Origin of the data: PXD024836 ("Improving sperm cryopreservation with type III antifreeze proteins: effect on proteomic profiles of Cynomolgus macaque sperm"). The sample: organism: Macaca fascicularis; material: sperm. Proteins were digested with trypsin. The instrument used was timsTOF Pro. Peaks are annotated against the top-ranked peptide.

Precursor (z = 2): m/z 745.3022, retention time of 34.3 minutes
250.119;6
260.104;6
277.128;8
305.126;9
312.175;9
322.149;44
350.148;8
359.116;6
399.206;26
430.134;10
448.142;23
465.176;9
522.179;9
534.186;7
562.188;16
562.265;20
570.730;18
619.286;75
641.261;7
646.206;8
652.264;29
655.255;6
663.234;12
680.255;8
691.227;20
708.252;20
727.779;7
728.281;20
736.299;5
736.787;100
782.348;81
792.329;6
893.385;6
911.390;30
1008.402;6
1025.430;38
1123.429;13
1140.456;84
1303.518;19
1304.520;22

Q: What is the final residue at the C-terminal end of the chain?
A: Arginine, i.e. R.

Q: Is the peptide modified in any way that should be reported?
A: None.

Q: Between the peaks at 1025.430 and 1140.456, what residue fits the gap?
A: It works out to 115.026, which fits aspartate (D) (residue mass 115.027).

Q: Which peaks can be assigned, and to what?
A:
312.175,y2
399.206,y3
562.265,y4
619.286,y5
782.348,y6
911.390,y7
1025.430,y8
1140.456,y9
570.730,y9²⁺
1303.518,y10
652.264,y10²⁺
350.148,b2
465.176,b3
708.252,b5
893.385,y7-H2O
1008.402,y8-NH3
1123.429,y9-NH3
562.188,b4-NH3
691.227,b5-NH3
322.149,a2
680.255,a5
736.299,parent-H2O²⁺
736.787,parent-NH3²⁺
359.116,int. DNE
522.179,int. YDNE
1304.520,y10 iso1

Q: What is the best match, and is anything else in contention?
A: WYDNEYGYSHR, secure

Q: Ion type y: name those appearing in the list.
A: y2, y3, y4, y5, y6, y7, y8, y9 and y10.

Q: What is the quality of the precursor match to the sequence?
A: Calc. m/z 745.3102, error -10.7 ppm.